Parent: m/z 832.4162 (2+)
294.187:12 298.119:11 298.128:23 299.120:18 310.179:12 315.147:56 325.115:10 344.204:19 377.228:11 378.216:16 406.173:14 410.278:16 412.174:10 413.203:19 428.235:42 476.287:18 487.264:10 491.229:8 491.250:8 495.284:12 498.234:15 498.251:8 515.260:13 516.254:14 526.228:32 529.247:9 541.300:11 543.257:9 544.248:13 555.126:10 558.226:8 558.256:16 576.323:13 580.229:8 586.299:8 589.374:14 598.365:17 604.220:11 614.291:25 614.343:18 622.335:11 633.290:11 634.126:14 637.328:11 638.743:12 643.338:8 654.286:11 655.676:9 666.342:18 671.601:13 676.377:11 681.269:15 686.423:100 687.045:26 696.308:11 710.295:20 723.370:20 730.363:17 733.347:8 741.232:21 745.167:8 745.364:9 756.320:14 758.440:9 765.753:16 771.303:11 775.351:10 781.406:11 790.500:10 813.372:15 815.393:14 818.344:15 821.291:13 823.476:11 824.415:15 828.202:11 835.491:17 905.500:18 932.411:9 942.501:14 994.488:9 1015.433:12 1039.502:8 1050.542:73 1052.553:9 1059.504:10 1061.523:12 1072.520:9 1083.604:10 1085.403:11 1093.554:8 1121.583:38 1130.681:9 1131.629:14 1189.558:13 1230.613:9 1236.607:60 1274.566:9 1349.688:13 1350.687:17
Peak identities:
476.287: y4
589.374: y5
686.423: y6
1050.542: y9
1121.583: y10
1236.607: y11
1349.688: y12
315.147: b2
428.235: b3
543.257: b4
614.291: b5
666.342: y12-H2O(2+)
730.363: y13-H2O(2+)
298.119: b2-NH3
526.228: b4-NH3
654.286: b6-NH3
515.260: a4
586.299: a5
1350.687: y12 iso1
Proposed peptides:
1. WQIDAGC(+57.02)FPLVTTR, probability 0.99
Chemical formula: C75H114N20O21S
Precursor error: -0.6 ppm
Explained intensity: 36%
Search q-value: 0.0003
Order not fixed by the main ion series: W1-Q2, G6-F8, V11-R14

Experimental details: Enzymatic digestion was performed using trypsin. Tandem mass spectra were obtained on Q Exactive.